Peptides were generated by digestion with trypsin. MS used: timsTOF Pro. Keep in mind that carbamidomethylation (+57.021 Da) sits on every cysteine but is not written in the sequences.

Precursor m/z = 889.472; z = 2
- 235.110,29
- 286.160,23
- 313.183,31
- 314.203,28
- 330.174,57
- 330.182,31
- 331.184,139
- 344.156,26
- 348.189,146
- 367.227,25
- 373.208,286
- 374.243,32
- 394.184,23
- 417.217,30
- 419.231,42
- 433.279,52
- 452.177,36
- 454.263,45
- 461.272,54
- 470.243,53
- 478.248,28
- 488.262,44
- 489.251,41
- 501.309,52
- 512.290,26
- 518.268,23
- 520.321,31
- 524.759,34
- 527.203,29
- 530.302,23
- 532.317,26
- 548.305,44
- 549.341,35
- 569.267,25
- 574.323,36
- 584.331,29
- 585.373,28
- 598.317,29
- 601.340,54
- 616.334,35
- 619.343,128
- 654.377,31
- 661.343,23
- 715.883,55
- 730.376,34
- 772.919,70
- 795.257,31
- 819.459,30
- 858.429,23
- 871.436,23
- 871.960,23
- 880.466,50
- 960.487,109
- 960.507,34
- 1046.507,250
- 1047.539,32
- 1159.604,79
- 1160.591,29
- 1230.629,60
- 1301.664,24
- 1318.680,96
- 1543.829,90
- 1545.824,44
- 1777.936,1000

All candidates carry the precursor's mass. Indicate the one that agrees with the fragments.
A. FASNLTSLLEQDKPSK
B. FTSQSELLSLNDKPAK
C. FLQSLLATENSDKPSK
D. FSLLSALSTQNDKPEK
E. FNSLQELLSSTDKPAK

Chosen: D (FSLLSALSTQNDKPEK).

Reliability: secure
Explained peaks: 1777.936 p, 373.208 y3, 1046.507 y9, 348.189 b3, 619.343 b6, 1543.829 y14, 1159.604 y10, 1230.629 y11, 715.883 y13 2+, 461.272 b4, 601.340 b6-H2O, 433.279 a4, 501.309 y4, 880.466 p-H2O 2+, 548.305 b5, 616.334 y5, 730.376 y6, 330.182 b3-H2O, 819.459 b8, 598.317 y5-H2O, 235.110 b2, 344.156 int TQN, 530.302 b5-H2O, 858.429 y7